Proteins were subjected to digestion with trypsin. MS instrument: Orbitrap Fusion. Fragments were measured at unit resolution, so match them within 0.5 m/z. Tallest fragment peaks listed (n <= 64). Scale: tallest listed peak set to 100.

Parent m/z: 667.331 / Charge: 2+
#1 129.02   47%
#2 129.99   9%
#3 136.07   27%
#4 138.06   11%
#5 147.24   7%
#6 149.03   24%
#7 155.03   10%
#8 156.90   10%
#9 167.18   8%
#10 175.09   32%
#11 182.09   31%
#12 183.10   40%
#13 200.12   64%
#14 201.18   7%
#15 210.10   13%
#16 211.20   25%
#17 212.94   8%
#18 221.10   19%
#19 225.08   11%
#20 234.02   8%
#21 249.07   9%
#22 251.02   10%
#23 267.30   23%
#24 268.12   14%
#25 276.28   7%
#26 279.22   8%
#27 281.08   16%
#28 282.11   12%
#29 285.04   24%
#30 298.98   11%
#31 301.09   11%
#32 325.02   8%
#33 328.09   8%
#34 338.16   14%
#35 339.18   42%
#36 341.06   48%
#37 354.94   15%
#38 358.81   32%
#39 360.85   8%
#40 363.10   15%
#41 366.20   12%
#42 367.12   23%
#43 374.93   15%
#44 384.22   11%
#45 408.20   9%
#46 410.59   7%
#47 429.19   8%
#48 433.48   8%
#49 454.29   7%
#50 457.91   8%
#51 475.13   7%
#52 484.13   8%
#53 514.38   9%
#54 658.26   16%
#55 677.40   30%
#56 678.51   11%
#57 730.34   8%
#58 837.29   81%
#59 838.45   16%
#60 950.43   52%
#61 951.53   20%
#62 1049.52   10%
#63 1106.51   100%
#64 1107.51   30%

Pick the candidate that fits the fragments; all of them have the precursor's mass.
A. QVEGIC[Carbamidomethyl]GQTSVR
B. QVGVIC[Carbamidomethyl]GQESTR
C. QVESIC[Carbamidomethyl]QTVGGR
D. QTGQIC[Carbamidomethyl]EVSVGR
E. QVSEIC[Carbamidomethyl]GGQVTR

Selected: B, QVGVIC[Carbamidomethyl]GQESTR. The b and y ion matches total 3 for A, 11 for B, 2 for C, 1 for D and 4 for E.

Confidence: firm
Marked peaks: 175.09 y1; 200.12 a2; 210.10 b2-H2O; 211.20 b2-NH3; 276.28 y2; 285.04 b3; 339.18 y6++; 363.10 y3; 366.20 b4-H2O; 367.12 b4-NH3; 384.22 b4; 475.13 y4-NH3; 658.26 precursor-H2O++; 677.40 y6; 678.51 y6 13C; 837.29 y7; 838.45 y7 13C; 950.43 y8; 951.53 y8 13C; 1049.52 y9; 1106.51 y10; 1107.51 y10 13C